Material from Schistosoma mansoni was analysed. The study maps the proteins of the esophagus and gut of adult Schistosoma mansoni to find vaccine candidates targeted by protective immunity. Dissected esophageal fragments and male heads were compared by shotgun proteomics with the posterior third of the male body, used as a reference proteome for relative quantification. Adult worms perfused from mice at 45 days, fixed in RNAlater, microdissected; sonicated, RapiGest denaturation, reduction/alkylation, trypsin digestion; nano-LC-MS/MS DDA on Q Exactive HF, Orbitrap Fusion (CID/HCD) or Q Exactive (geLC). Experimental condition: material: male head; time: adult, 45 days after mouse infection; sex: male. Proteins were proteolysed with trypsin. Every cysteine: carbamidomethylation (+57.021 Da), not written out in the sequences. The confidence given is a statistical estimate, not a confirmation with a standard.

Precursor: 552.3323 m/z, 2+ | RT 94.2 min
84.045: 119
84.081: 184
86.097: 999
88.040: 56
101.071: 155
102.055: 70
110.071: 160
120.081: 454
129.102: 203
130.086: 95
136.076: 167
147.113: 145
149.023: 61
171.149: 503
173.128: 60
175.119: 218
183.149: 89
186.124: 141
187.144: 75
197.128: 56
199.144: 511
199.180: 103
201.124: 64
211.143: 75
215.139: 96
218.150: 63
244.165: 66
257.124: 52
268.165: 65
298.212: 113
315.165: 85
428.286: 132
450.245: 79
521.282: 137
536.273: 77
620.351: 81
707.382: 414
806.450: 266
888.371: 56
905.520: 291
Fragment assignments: 175.12 is y1 +R; 450.25 is y4 +GAF; 521.28 is y5 +A; 620.35 is y6 +V; 707.38 is y7 +S; 806.45 is y8 +V; 905.52 is y9 +V; 199.14 is b2 +VV; 298.21 is b3 +V; 171.15 is a2; 315.17 is internal SVAG; 120.08 is F immonium
Shortlist:
1. VVVVSVAGAFR (99%)
Molecular formula: C51H86N14O13
Calculated mass: 1102.6499 Da
Precursor mass error: +0.2 ppm
Bonds covered: 7 of 10
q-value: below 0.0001
Protein match: Putative atlastin (G4VPP5)
Organism: Schistosoma mansoni
Order taken from the database: G8-F10